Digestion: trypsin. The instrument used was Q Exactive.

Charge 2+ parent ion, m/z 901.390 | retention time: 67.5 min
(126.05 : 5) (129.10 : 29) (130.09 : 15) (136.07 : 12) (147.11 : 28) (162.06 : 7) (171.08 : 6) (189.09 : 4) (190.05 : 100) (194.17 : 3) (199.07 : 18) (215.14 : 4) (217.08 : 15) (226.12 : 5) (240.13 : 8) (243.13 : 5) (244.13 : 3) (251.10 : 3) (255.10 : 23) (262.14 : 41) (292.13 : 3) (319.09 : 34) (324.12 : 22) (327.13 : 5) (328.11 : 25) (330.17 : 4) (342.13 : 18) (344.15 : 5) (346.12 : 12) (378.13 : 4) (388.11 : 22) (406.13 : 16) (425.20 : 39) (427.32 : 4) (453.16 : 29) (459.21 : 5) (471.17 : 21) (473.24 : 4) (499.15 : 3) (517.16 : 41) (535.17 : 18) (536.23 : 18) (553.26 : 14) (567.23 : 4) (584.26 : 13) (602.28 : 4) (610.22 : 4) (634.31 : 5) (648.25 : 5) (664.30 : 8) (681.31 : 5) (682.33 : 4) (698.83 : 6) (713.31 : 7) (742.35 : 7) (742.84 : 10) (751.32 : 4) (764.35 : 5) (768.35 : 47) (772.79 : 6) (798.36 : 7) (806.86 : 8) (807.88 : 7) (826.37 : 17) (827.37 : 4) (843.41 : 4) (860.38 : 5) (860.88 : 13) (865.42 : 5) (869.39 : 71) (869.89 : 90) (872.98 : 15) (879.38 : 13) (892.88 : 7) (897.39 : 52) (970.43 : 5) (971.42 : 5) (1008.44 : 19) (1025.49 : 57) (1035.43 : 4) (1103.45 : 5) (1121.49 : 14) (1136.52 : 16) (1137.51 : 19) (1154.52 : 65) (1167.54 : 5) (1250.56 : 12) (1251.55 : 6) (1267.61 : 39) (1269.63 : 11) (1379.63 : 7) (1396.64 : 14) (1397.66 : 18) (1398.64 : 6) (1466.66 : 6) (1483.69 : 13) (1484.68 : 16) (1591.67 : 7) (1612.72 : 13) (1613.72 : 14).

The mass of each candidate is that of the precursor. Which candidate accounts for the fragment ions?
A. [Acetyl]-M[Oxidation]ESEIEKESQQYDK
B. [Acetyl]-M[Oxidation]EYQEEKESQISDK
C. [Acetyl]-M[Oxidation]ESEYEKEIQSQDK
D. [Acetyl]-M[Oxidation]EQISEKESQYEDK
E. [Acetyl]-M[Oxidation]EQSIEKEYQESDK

The answer is A. Tally of matched b and y ions: 22 for A, 9 for B, 14 for C, 8 for D and 8 for E.

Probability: 99%
Annotation: 129.10 is y(1)-18 | 130.09 is y(1)-17 | 136.07 is imm Y | 147.11 is y(1) | 162.06 is a(1) | 189.09 is ES-28 internal | 190.05 is b(1) | 199.07 is ES-18 internal | 215.14 is EI-28 internal | 217.08 is ES internal | 243.13 is EI internal | 244.13 is y(2)-18 | 255.10 is b(2)-64 | 262.14 is y(2) | 292.13 is QY internal | 319.09 is b(2) | 328.11 is ESE-18 internal | 330.17 is SEI internal | 342.13 is b(3)-64 | 344.15 is SQQ internal | 346.12 is ESE internal | 378.13 is a(3) | 388.11 is b(3)-18 | 406.13 is b(3) | 425.20 is y(3) | 459.21 is ESEI internal | 471.17 is b(4)-64 | 473.24 is KESQ internal | 517.16 is b(4)-18 | 535.17 is b(4) | 536.23 is y(4)-17 | 553.26 is y(4) | 634.31 is y(10)^2+ | 648.25 is b(5) | 664.30 is y(5)-17 | 681.31 is y(5) | 698.83 is y(11)^2+ | 742.35 is y(12)^2+ | 751.32 is y(6)-17 | 768.35 is y(6) | 798.36 is y(13)-17^2+ | 806.86 is y(13)^2+ | 869.39 is p-64^2+ | 869.89 is p-64^2+ M+1 | 879.38 is y(7)-18 | 892.88 is p-17^2+ | 897.39 is y(7) | 970.43 is b(8)-64 | 1025.49 is y(8) | 1103.45 is b(9)-18 | 1136.52 is y(9)-18 | 1137.51 is y(9)-17 | 1154.52 is y(9) | 1267.61 is y(10) | 1379.63 is y(11)-17 | 1396.64 is y(11) | 1397.66 is y(11) M+1 | 1466.66 is y(12)-17 | 1483.69 is y(12) | 1484.68 is y(12) M+1 | 1591.67 is b(13)-64 | 1612.72 is y(13) | 1613.72 is y(13) M+1